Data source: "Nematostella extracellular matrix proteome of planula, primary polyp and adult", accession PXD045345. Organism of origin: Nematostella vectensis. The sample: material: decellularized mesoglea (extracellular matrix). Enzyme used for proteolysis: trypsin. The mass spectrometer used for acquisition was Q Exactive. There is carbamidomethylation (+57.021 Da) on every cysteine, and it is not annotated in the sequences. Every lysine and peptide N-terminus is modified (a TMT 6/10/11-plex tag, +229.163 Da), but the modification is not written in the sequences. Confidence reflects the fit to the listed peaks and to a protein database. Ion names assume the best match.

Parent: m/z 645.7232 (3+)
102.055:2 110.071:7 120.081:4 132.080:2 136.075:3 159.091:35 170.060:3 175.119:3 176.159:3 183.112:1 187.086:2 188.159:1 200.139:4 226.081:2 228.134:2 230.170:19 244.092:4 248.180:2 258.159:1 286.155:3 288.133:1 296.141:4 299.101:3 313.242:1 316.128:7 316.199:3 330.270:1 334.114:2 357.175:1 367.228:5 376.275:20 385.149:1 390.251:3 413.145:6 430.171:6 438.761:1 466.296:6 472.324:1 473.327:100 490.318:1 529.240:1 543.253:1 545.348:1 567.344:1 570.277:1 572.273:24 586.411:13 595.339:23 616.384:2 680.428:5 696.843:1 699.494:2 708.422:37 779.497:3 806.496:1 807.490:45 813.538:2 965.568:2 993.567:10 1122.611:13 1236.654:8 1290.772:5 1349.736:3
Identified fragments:
y1	376.275
y2	473.327
y3	586.411
y4	699.494
y5	813.538
b1	367.228
b2	466.296
b3	595.339
b4	708.422
b5	807.490
b6	993.567
b7	1122.611
b8	1236.654
b9	1349.736
a3	567.344
a4	680.428
a5	779.497
a6	965.568
NI-CO internal	200.139
EN-H2O internal	226.081
NI internal	228.134
EN internal	244.092
VW-CO internal	258.159
VW internal	286.155
WE-CO internal	288.133
WE internal	316.128
ENI internal	357.175
WEN internal	430.171
VWEN internal	529.240
WENI internal	543.253
imm. E	102.055
imm. H	110.071
imm. W	159.091
tag ion	230.170
First choice: HVEIVWENIIPK
Confidence: near certain
PTMs: only the fixed ones; Calculated mass: 1934.1395 Da; Taxon: Nematostella vectensis; Measured neutral mass: 1934.148 Da; Order not fixed by the main ion series: none